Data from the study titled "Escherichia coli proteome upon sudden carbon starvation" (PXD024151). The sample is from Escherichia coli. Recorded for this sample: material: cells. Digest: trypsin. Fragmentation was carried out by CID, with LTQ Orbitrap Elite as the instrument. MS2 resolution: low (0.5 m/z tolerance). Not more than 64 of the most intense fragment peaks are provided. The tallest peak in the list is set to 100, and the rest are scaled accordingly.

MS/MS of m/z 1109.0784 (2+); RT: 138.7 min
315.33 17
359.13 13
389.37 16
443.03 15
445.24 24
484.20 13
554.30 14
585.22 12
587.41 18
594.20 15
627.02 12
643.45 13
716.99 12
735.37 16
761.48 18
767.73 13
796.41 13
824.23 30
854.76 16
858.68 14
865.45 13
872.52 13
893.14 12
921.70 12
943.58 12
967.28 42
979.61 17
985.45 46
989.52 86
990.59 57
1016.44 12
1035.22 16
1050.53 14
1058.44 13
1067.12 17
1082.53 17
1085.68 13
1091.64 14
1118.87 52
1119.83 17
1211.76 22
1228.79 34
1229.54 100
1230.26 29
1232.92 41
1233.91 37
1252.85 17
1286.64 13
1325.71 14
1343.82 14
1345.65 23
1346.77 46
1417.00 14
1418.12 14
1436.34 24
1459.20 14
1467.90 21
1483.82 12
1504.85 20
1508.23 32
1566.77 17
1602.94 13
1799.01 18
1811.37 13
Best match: IVDTLTASALNEPSAM[Oxidation]AAALEL 0.90
Elemental formula: C95H161N23O35S; Theoretical neutral mass: 2216.1246 Da; Precursor mass error: +7.9 ppm; Share of listed intensity explained: 37%; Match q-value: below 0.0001; Protein: Malonyl CoA-acyl carrier protein transacylase (fabD, Q8X8I7); Order not fixed by the main ion series: I1-T6, A7-A9, S14-A15, A19-L22
Annotated peaks:
315.33 17 ?
359.13 13 ?
389.37 16 ?
443.03 15 ?
445.24 24 y4
484.20 13 ?
554.30 14 ?
585.22 12 ?
587.41 18 y6
594.20 15 ?
627.02 12 ?
643.45 13 b6
716.99 12 ?
735.37 16 ?
761.48 18 ?
767.73 13 ?
796.41 13 ?
824.23 30 ?
854.76 16 ?
858.68 14 ?
865.45 13 ?
872.52 13 b9
893.14 12 ?
921.70 12 ?
943.58 12 ?
967.28 42 ?
979.61 17 ?
985.45 46 b10
989.52 86 y10
990.59 57 y10 13C
1016.44 12 ?
1035.22 16 ?
1050.53 14 ?
1058.44 13 ?
1067.12 17 ?
1082.53 17 b11-NH3
1085.68 13 ?
1091.64 14 ?
1118.87 52 y11
1119.83 17 y11 13C
1211.76 22 b12-NH3
1228.79 34 b12
1229.54 100 ?
1230.26 29 ?
1232.92 41 y12
1233.91 37 y12 13C
1252.85 17 ?
1286.64 13 ?
1325.71 14 b13
1343.82 14 ?
1345.65 23 y13
1346.77 46 ?
1417.00 14 ?
1418.12 14 ?
1436.34 24 ?
1459.20 14 ?
1467.90 21 ?
1483.82 12 b15
1504.85 20 ?
1508.23 32 ?
1566.77 17 ?
1602.94 13 ?
1799.01 18 ?
1811.37 13 ?